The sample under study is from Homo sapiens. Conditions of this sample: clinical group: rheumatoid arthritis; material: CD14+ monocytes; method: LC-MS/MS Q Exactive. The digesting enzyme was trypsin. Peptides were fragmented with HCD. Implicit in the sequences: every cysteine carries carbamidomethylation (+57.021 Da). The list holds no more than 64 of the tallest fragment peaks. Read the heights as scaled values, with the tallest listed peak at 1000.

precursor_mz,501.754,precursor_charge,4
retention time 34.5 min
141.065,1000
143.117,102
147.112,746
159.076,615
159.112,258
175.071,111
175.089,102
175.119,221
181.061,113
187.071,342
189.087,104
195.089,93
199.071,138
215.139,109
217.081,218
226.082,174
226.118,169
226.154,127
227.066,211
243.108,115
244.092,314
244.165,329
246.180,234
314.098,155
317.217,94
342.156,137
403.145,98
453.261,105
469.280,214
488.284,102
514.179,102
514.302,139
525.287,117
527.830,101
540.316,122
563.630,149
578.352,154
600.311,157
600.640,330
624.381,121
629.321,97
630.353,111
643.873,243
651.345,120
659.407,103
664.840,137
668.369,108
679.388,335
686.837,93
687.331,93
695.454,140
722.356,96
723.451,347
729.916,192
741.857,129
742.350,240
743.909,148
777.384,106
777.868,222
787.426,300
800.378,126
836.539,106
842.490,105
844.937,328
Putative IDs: {"ADQDSEAMKRLQAAGNAVK selected as M+1": "90%"}
Formula: C81H139N27O30S | Explained intensity: 41% | Bond coverage: 13 of 18 | Measured neutral mass: 2002.987 Da (M+1 peak) | Residues whose order the peaks leave open: A1-D2, R10-Q12, G15-N16
Marked peaks: 147.112 y1, 159.076 a2, 187.071 b2, 679.388 y13 2+, 844.937 y16 2+, 787.426 y15 2+, 159.112 y3 2+, 643.873 y12 2+, 246.180 y2, 777.868 b15-H2O 2+, 578.352 y11 2+, 563.630 y16 3+, 743.909 y14 2+, 514.302 y10 2+, 525.287 y15 3+, 243.108 internal AGN, 630.353 y7, 453.261 y13 3+, 488.284 y5, 403.145 internal DSEA, 317.217 y3, 687.331 b12 2+